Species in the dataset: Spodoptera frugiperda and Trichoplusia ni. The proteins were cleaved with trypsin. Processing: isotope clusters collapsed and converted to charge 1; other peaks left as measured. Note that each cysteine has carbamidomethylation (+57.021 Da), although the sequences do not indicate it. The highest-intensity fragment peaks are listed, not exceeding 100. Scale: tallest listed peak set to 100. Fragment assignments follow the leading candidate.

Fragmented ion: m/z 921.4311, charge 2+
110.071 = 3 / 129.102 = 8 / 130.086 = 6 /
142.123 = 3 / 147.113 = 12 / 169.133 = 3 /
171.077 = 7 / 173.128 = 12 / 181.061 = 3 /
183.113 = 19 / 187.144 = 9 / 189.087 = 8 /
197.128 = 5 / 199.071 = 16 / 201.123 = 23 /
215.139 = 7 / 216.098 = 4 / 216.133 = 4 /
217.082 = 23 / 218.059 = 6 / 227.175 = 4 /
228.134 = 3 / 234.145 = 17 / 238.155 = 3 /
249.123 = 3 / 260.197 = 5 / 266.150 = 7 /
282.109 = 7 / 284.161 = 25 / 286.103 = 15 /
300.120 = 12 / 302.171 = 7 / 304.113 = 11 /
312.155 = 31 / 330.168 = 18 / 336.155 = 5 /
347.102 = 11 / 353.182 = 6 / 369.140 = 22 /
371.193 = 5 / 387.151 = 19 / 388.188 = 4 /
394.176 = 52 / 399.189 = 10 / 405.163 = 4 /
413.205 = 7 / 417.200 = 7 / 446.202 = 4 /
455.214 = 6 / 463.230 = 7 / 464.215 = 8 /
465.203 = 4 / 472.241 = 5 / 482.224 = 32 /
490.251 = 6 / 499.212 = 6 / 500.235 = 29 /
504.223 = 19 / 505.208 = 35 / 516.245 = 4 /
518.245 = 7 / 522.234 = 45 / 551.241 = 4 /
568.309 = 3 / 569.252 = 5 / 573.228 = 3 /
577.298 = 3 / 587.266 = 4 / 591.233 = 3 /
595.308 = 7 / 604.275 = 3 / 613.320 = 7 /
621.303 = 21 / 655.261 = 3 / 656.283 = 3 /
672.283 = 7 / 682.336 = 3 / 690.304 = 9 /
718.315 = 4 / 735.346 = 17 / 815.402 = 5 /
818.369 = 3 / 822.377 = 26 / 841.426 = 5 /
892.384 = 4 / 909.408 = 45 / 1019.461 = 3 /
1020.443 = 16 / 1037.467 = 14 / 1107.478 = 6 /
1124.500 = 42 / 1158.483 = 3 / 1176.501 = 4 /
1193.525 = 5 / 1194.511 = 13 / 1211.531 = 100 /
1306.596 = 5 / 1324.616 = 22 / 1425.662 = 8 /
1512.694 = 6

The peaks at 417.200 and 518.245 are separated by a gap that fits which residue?
Peak-to-peak difference 101.045; matches threonine (T), residue mass 101.048.

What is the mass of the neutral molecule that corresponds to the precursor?
By the relation M = (m/z − 1.00728) × 2, M is 1840.848 Da.

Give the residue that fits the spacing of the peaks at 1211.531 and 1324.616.
gap=113.085; residue=leucine or isoleucine (L/I); residue mass=113.084

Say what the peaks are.
147.11: y1 +K
234.15: y2 +S
394.18: y3 +C
522.23: y4 +Q
621.30: y5 +V
735.35: y6 +N
822.38: y7 +S
909.41: y8 +S
1037.47: y9 +Q
1124.50: y10 +S
1211.53: y11 +S
1324.62: y12 +I
1425.66: y13 +T
1512.69: y14 +S
201.12: b2 +LS
330.17: b3 +E
417.20: b4 +S
518.25: b5 +T
129.10: y1-H2O
130.09: y1-NH3
216.13: y2-H2O
504.22: y4-H2O
505.21: y4-NH3
604.28: y5-NH3
718.32: y6-NH3
892.38: y8-NH3
446.20: y8-H2O^2+
1019.46: y9-H2O
1020.44: y9-NH3
1107.48: y10-NH3
1193.53: y11-H2O
1194.51: y11-NH3
1306.60: y12-H2O
183.11: b2-H2O
312.16: b3-H2O
399.19: b4-H2O
500.24: b5-H2O
613.32: b6-H2O
173.13: a2
302.17: a3
490.25: a5
171.08: internal-ST-H2O
187.14: internal-TI-CO
189.09: internal-ST
197.13: internal-TI-H2O
199.07: internal-SE-H2O
215.14: internal-TI
216.10: internal-SQ
217.08: internal-SE
228.13: internal-VQ
286.10: internal-SES-H2O
304.11: internal-SES
405.16: internal-SEST

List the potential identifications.
LSESTISSQSSNVQCSK
Conf.: 99%
Close rivals: none found